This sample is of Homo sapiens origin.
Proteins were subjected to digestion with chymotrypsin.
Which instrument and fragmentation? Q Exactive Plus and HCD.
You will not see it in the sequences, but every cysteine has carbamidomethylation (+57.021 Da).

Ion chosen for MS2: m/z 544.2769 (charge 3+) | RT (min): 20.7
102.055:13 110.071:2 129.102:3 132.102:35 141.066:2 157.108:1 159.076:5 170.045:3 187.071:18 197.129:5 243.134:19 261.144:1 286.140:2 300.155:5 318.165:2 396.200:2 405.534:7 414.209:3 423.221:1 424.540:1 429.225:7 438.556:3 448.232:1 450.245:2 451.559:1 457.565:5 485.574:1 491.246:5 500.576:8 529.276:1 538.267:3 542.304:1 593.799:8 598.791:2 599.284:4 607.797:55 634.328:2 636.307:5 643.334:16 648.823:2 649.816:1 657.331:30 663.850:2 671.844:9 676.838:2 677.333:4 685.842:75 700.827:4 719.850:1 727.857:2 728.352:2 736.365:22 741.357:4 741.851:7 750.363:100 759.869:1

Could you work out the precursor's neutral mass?
Result 1629.809 Da; calc: (m/z − 1.00728) × 3.

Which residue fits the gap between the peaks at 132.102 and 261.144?
Spacing 129.042 -> glutamate (E), residue mass 129.043.

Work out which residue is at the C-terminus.
L/I = leucine or isoleucine.

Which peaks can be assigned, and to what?
102.055: immonium E | 132.102: y1+ | 159.076: int(GE-CO) | 187.071: int(GE) | 243.134: y2-H2O+ | 261.144: y2+ | 286.140: int(EVG) | 300.155: y3-H2O+ | 318.165: y3+ | 396.200: b3-H2O+ | 414.209: b3+ | 450.245: b8++ | 538.267: prec-H2O+++ | 542.304: b4+ | 598.791: b11-H2O++ | 599.284: b11-NH3++ | 607.797: b11++ | 648.823: b12-NH3++ | 657.331: b12++ | 676.838: b13-H2O++ | 677.333: b13-NH3++ | 685.842: b13++ | 741.357: b14-H2O++ | 741.851: b14-NH3++ | 750.363: b14++

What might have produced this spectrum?
RQEKGGSRGEEVGEL
How sure: 99%

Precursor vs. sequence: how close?
The calculated m/z equals 544.2763; accordingly, the error equals +1.1 ppm.

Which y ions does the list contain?
y1, y2 and y3.

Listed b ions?
b3, b4, b8, b11, b12, b13 and b14.

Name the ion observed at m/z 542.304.
The signal at m/z 542.304 corresponds to b4+, namely the first 4 residues (RQEK), charge 1+.